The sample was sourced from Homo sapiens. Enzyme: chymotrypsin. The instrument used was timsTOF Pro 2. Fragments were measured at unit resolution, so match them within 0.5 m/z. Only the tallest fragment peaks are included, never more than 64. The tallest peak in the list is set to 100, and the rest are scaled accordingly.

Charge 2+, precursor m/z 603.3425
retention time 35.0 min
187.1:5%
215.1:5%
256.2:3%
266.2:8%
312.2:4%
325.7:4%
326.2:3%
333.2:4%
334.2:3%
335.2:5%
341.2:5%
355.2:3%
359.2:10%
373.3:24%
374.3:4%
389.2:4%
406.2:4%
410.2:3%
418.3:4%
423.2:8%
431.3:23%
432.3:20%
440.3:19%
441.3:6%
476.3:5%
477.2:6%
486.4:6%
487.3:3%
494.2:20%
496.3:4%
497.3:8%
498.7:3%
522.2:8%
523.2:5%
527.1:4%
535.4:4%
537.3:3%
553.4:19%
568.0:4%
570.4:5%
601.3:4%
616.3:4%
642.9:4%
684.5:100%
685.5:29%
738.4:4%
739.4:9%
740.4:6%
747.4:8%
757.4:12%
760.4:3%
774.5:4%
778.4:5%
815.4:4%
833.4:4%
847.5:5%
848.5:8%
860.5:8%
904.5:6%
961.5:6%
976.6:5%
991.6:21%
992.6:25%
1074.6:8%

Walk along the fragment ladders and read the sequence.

Charge 2+ and m/z 603.3425 put the neutral mass of the precursor at 1204.670 Da.

y series from the C-terminal end, starting value H2O + H+ (19.018):
y ion 373.3: +354.3 = an unread stretch
y ion 486.4: +113.1 = L/I
y ion 684.5: +198.1 = a gap, perhaps P + T, or V + V
y ion 847.5: +163.0 = Y
y ion 904.5: +57.0 = G
y ion 991.6: +87.1 = S
Beyond the last y ion, up to the whole peptide (MH+): 214.1 = a gap, perhaps D + V, or L/I + T

b ions in order from the N-terminus, measured from a proton (1.007):
b2 215.1: +214.1 = a gap, perhaps D + V, or L/I + T
b4 359.2: +144.1 = a gap, perhaps G + S
b5 522.2: +163.0 = Y
b ion 833.4: +311.2 = an unread stretch
b ion 961.5: +128.1 = K/Q
b ion 1074.6: +113.1 = L/I
Delta (MH+ - H2O - last b): 113.1 = L/I

What the steps support is {214.1}SGY{198.1}L(K/Q)LL; they leave the rest open. Any L could be I.

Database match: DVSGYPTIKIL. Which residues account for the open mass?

214.1 = DV (calculated 214.095)
198.1 = PT (calculated 198.100)
The whole peptide comes to 1204.670 Da, against 1204.670 measured.

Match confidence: 99%
Ions assigned: a2 at 187.1, b2 at 215.1, b4-H2O at 341.2, y3-H2O at 355.2, b4 at 359.2, y3 at 373.3, y3 M+1 at 374.3, y4 at 486.4, a5 at 494.2, y9^2+ at 496.3, b5 at 522.2, y5-NH3 at 570.4, b6-H2O at 601.3, y6 at 684.5, y6 M+1 at 685.5, b8-H2O at 815.4, b8 at 833.4, y7 at 847.5, y8 at 904.5, b9 at 961.5, y9 at 991.6, b10 at 1074.6